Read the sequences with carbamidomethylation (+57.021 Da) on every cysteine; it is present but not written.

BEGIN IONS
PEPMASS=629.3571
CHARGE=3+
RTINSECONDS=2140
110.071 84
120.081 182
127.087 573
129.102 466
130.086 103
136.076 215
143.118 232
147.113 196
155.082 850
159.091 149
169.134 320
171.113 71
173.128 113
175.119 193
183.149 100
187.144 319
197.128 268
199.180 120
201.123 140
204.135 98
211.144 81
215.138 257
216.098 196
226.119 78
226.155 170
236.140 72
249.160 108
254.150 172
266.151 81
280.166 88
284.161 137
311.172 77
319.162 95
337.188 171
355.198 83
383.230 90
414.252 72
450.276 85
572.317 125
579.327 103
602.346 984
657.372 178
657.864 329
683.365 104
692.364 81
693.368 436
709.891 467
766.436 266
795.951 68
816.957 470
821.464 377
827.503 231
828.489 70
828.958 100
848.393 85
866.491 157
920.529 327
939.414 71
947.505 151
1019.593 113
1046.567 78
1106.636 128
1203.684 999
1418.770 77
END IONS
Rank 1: GPVTISQPSVVKNYIQR
Confidence: 0.99
Modifications: none | Elemental formula: C84H140N24O25 | Share of listed intensity explained: 74% | Residues the ladder does not order: G1-P2, S6-Q7, Y14-Q16
Fragment matches: 127.087 a2; 136.076 imm(Y); 155.082 b2; 169.134 internal-PV-CO; 173.128 internal-VT-CO; 175.119 y1; 187.144 internal-TI-CO; 197.128 internal-PV; 201.123 internal-VT; 215.138 internal-TI; 216.098 internal-SQ; 226.119 internal-QP; 226.155 a3; 236.140 b3-H2O; 254.150 b3; 266.151 internal-PSV-H2O; 284.161 internal-PSV; 337.188 b4-H2O; 355.198 b4; 383.230 internal-PSVV; 450.276 b5-H2O; 579.327 y4; 602.346 y10++; 657.372 y11-H2O++; 657.864 y11-NH3++; 693.368 y5; 709.891 y12++; 766.436 y13++; 816.957 y14++; 821.464 y6; 866.491 y15++; 920.529 y7; 1019.593 y8; 1106.636 y9; 1203.684 y10; 1418.770 y12

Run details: Fragmentation used: HCD. Sample: chemically synthesised peptides.